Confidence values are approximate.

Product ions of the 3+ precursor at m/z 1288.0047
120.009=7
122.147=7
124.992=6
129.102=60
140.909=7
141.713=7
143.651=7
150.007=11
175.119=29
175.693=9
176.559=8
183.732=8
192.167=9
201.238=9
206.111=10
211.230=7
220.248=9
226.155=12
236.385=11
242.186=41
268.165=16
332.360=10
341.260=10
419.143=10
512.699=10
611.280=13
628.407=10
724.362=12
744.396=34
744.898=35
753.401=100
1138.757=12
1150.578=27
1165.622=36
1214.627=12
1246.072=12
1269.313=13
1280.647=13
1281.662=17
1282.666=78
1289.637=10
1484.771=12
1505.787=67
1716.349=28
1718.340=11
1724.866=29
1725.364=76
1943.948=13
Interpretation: ATLKPEGQAALDQLYSQLSNLDPKDGSVVVLGYTDR
Confidence: 60%
Neutral mass: 3860.992 Da
What each peak is: 753.401 is y14^2 | 1282.666 is b24-18^2 | 1725.364 is y32^2 isotope | 1505.787 is y14 | 242.186 is int LK | 1165.622 is y11 | 744.898 is y14-18^2 isotope | 744.396 is y14-18^2 | 1724.866 is y32^2 | 175.119 is y1 | 1716.349 is y32-17^2 | 1281.662 is y12 isotope | 268.165 is b3-18 | 611.280 is y5 | 1280.647 is y12 | 226.155 is int KP | 724.362 is y6

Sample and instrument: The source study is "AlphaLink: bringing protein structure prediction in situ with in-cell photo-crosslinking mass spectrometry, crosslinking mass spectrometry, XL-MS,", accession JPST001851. Sampled organism(s): Escherichia coli. Experimental condition: run type: fraction series; strain: K12; material: cells; treatment: photo-leucine labelling and in-cell UV crosslinking; dose: 0.75 mM photo-leucine; time: 22 h growth; medium: M9 minimal medium with 0.2% glucose; extract: membrane fraction, crosslinked peptides enriched by SCX and SEC; fraction: SCX20_SEC6. The digestion used trypsin. For these measurements the instrument was Orbitrap Fusion Lumos.